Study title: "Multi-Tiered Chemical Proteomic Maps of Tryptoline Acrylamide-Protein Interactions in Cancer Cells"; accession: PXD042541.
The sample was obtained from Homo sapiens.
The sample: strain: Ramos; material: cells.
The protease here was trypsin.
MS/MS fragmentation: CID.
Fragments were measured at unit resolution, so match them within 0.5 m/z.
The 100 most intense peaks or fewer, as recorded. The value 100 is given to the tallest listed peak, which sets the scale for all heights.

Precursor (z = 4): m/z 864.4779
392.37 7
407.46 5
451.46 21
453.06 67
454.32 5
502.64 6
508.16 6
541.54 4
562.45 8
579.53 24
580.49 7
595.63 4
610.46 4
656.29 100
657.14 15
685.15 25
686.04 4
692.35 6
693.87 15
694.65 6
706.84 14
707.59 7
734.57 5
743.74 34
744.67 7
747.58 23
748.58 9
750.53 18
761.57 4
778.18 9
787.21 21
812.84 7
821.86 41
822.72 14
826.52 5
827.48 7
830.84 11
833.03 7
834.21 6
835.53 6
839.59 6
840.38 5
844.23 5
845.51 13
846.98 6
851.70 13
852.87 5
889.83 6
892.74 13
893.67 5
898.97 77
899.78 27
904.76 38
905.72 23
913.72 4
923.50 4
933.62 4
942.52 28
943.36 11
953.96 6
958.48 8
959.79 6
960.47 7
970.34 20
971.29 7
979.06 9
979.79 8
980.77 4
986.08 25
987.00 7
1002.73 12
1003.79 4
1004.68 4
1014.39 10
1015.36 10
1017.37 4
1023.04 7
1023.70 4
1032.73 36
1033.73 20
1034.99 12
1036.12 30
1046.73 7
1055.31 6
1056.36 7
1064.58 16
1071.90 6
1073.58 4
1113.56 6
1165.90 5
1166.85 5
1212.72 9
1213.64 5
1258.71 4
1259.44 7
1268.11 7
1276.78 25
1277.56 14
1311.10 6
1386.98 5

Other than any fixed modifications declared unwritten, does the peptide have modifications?
Yes, the peptide carries a TMTpro tag on the N-terminus and a TMTpro tag on K28.

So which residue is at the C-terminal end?
Residue: lysine (K).

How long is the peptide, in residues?
Length: 28 residues.

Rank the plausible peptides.
(tmtpro)-SPEEPSTPGTVVSSPSISTPPIVPDIQK(tmtpro) (0.99)

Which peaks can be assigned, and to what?
* 451.46 = y1
* 579.53 = y2
* 904.76 = y5
* 453.06 = y5++
* 1311.10 = y9
* 656.29 = y9++
* 706.84 = y10++
* 898.97 = y14++
* 942.52 = y15++
* 392.37 = b1
* 747.58 = b4
* 1032.73 = b7
* 1386.98 = b11
* 743.74 = b12++
* 787.21 = b13++
* 830.84 = b14++
* 979.06 = b17++
* 821.86 = b14-H2O++
* 970.34 = b17-H2O++
* 580.49 = y2 13C
* 748.58 = b4 13C
* 905.72 = y5 13C
* 1033.73 = b7 13C